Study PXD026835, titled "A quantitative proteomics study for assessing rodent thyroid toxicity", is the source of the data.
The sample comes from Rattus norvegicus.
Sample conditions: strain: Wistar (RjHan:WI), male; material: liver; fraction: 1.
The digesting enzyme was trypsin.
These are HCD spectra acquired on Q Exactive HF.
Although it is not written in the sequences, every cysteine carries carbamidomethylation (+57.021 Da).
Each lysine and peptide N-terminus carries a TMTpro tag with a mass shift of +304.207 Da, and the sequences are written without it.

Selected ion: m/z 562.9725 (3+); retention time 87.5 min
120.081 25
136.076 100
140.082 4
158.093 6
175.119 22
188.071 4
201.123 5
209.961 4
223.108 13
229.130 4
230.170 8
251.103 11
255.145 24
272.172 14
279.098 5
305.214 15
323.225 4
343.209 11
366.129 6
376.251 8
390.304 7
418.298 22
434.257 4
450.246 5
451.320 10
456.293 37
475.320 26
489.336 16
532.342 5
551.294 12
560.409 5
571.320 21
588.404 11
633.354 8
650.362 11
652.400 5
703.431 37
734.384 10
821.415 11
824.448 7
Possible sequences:
* LGLDYSYDLAPR, 0.99
Calculated mass: 1685.8949 Da
Precursor error: +0.4 ppm
Matched intensity: 73%
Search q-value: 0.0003
Neutral mass: 1685.896 Da
Order taken from the database: none
Peaks accounted for: immonium Y 136.076 | y1-NH3+ 158.093 | y1+ 175.119 | internal YS-CO 223.108 | internal YS 251.103 | y2-NH3+ 255.145 | y2+ 272.172 | internal DY 279.098 | cleaved tag 305.214 | y3+ 343.209 | internal DYS 366.129 | a1+ 390.304 | b1+ 418.298 | y4+ 456.293 | b2+ 475.320 | a3+ 560.409 | y5+ 571.320 | b3+ 588.404 | b4+ 703.431 | y6+ 734.384 | y7+ 821.415
Apparently also in the isolation window: ALYGDTLVTGFAR/3 at m/z 563.32, with y4+ 450.246 | b2+ 489.336 | y5+ 551.294 | y6+ 650.362 | b3+ 652.400 | b5+ 824.448